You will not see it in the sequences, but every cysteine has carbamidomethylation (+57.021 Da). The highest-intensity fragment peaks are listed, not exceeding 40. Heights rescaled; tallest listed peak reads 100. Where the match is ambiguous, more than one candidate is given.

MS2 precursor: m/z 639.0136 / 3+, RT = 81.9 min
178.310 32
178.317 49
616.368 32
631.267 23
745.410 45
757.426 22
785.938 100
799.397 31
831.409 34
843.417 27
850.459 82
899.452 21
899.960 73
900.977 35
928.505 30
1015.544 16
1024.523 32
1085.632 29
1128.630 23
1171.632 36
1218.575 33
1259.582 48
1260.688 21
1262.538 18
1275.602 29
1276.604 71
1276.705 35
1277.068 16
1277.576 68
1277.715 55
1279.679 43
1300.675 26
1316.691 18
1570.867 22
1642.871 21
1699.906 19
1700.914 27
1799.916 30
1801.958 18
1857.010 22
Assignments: c14(2+) at 785.938, c15(2+) at 850.459, c6 at 745.410, z11 at 1171.632, c16(2+) at 900.977, z8 at 831.409, c5 at 616.368, c9 at 1085.632, c15 isotope at 1700.914, z12 at 1300.675, c13(2+) at 757.426, c14 at 1570.867, z15+H at 1642.871, c15 at 1699.906, y12 at 1316.691
Call: EKDLIEAIRRASNGETL - 90%
Modifications: none; Molecular formula: C80H139N25O29; Calculated monoisotopic mass: 1914.0171 Da; Precursor mass error: +1.0 ppm; Matched intensity: 39%; Protein match: Migration and invasion enhancer 1 (MIEN1, Q9BRT3); Position in protein: 86-102; Protein's organism: Homo sapiens; Order not fixed by the main ion series: E1-I5, A7-R9, R10-N13

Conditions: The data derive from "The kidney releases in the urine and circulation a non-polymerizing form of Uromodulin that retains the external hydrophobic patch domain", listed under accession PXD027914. Organism of origin: Homo sapiens. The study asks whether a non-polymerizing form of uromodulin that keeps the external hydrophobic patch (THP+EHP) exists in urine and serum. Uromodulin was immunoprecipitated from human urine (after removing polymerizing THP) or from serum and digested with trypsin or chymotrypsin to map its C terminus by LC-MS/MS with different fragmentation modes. Sample details: method: Orbitrap Fusion Lumos, chymotrypsin digest, EThcD. Enzyme used for proteolysis: chymotrypsin. Peptides were fragmented with EThcD.